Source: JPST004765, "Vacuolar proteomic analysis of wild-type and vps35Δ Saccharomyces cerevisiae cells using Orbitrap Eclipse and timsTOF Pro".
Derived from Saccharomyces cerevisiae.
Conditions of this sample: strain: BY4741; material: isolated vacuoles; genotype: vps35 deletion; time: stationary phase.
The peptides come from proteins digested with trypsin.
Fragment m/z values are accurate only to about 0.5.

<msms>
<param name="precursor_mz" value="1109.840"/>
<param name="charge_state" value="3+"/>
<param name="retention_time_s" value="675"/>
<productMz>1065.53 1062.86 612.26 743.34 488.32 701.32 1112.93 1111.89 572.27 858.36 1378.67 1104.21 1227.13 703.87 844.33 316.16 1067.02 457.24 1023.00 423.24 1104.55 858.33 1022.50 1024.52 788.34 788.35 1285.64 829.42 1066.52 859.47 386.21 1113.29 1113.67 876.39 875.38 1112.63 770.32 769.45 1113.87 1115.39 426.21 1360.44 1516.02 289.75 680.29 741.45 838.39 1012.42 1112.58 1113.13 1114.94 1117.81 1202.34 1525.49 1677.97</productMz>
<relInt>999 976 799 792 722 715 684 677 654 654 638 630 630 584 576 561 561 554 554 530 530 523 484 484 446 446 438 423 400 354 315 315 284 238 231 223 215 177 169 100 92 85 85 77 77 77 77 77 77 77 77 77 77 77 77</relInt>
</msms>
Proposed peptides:
1. AADQADESSPLLSPSNSNHPSEHPQQDLNNK | 90%
Formula: C136H211N43O55
Share of listed intensity explained: 51%
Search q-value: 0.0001
Protein's organism: Saccharomyces cerevisiae
Precursor neutral mass: 3326.498 Da
Residues whose order the peaks leave open: P10-L12, P14-S17, N18-H19, P20-P24, Q25-D27, L28-K31
Ions assigned: b4 386.21, b5 457.24, y4 488.32, b6 572.27, b7 701.32, y12++ 703.87, b8-H2O 770.32, b8 788.34, y14++ 829.42, b9-NH3 858.36, y7 859.47, b9 875.38, y24+++ 876.39, y28+++ 1024.52, y29+++ 1062.86, y19++ 1065.53, precursor-H2O+++ 1104.21, y22++ 1227.13, b13 1285.64, y25++ 1378.67, b29-H2O++ 1525.49